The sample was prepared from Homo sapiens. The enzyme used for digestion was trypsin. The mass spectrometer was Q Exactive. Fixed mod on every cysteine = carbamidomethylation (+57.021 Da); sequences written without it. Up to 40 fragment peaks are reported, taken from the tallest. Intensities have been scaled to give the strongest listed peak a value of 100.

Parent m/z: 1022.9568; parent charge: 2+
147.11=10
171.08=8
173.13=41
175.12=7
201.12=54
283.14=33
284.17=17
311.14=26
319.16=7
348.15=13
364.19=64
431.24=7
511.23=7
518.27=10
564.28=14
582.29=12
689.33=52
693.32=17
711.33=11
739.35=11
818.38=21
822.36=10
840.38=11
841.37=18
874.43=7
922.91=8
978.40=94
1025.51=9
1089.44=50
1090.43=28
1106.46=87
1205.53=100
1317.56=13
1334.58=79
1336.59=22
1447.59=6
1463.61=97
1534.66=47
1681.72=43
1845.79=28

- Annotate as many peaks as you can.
  y1 147.11
a2 173.13
b2 201.12
internal-YF-CO 283.14
y2 284.17
internal-YF 311.14
internal-FAE 348.15
b3 364.19
y3 431.24
y4 518.27
b5-H2O 564.28
b5 582.29
y6 689.33
b6-H2O 693.32
b6 711.33
y7 818.38
b7-H2O 822.36
b7 840.38
y14²⁺ 841.37
y15²⁺ 922.91
y8 978.40
y9-NH3 1089.44
y9 1106.46
y10 1205.53
y11-NH3 1317.56
y11 1334.58
y12 1463.61
y13 1534.66
y14 1681.72

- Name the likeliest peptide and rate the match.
  1. TVYFAEEVQCEGNSFHK (prob. 0.99)